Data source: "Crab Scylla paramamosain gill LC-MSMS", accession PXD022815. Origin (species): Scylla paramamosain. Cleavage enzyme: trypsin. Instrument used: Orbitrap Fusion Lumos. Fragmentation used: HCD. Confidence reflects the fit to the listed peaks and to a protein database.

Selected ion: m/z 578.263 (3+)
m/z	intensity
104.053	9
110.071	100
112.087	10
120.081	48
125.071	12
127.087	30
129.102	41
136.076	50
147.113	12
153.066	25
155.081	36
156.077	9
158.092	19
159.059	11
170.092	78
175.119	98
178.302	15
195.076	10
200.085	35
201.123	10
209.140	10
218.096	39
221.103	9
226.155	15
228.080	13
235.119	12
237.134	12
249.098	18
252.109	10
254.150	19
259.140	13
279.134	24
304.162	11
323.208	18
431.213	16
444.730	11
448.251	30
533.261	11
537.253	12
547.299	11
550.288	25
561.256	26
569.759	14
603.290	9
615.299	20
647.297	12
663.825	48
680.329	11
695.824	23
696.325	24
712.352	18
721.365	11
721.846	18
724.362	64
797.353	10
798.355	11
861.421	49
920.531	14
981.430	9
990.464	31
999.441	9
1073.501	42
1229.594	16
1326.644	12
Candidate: NMPP(+15.99)GVMEHFETATR
ID confidence: 0.65
Other contenders: NMPPGVM(+15.99)EHFETATR, 0.35
Annotated peaks (top candidate): immonium M = 104.053, immonium H = 110.071, immonium R-NH3 = 112.087, immonium F = 120.081, y1-NH3 = 158.092, y1 = 175.119, a2 = 218.096, b2-H2O = 228.080, y2-NH3 = 259.140, y7^2 = 431.213, y4 = 448.251, y9^2 = 561.256, y12^2 = 695.824, y12^2 M+1 = 696.325, y6 = 724.362, y7 = 861.421, y8 = 990.464